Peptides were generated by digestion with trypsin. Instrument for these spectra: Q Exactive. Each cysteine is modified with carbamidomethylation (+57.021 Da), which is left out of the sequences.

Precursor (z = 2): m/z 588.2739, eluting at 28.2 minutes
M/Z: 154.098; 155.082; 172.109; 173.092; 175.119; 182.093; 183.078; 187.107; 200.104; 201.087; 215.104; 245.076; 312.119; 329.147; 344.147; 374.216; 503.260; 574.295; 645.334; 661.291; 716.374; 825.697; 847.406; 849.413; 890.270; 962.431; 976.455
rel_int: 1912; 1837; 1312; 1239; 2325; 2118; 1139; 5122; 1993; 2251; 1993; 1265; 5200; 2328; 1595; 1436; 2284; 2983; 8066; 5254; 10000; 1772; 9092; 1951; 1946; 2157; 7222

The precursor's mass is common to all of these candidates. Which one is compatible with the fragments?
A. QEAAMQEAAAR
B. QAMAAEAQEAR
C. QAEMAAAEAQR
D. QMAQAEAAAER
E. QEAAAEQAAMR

Best fit: C
Ion types: b and y; matched: 4 for A, 5 for B, 10 for C, 1 for D and 3 for E.

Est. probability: 0.90
Marked peaks:
| m/z | ion |
|---|---|
| 172.109 | a2 |
| 173.092 | internal AE-CO |
| 175.119 | y1 |
| 182.093 | b2-H2O |
| 183.078 | b2-NH3 |
| 200.104 | b2 |
| 201.087 | internal AE |
| 312.119 | b3-NH3 |
| 329.147 | b3 |
| 374.216 | y3 |
| 503.260 | y4 |
| 574.295 | y5 |
| 645.334 | y6 |
| 716.374 | y7 |
| 847.406 | y8 |
| 976.455 | y9 |